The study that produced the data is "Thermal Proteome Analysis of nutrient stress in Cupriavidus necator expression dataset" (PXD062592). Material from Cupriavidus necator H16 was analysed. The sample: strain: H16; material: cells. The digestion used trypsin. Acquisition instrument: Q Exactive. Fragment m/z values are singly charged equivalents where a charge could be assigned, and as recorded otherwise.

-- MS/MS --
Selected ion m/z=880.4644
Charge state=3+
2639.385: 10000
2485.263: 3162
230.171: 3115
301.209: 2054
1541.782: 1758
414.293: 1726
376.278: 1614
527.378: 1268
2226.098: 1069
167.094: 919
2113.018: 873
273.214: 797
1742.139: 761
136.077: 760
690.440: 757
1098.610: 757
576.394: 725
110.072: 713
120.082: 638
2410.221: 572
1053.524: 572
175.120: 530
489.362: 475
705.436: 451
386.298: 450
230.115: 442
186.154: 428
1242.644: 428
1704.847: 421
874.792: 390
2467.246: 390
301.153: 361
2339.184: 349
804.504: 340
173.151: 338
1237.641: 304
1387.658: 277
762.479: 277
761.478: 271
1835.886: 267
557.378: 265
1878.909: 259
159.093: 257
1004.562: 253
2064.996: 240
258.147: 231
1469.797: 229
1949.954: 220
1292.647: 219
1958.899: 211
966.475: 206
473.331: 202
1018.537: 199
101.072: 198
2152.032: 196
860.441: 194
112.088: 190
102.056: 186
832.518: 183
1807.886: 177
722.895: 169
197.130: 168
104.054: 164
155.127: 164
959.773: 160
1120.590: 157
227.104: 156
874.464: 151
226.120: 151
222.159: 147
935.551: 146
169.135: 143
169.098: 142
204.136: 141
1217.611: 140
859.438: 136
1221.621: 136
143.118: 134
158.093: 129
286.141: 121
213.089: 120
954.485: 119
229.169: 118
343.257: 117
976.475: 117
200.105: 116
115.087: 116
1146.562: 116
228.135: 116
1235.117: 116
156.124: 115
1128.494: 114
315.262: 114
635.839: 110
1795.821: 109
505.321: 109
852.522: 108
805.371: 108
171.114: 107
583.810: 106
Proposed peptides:
- (+229.16)-AIIYAATGNGSVGDYMVESLK(+229.16) + a sodium ion in place of a proton (+21.982 Da) (site open)	0.90
Neutral mass: 2638.371 Da
Labelled peaks: 2639.385: precursor, 230.171: cleaved tag, 301.209: b1, 1541.782: b14, 414.293: b2, 376.278: y1, 527.378: b3, 2226.098: y19, 2113.018: y18, 273.214: a1, 136.077: Imm-Y, 690.440: b4, 1098.610: y7, 576.394: y3, 489.362: y2, 705.436: y4, 386.298: a2, 230.115: internal-ATG, 1704.847: b15, 874.792: precursor-NH3^3, 301.153: internal-AATG, 2339.184: y20, 804.504: y5, 761.478: b5, 1835.886: b16, 1878.909: y16, 1949.954: y17, 1292.647: y9, 966.475: y17-H2O^2, 102.056: Imm-E, 832.518: b6, 1807.886: y15, 104.054: Imm-M, 874.464: precursor-H2O^3, 935.551: y6, 1217.611: y8-H2O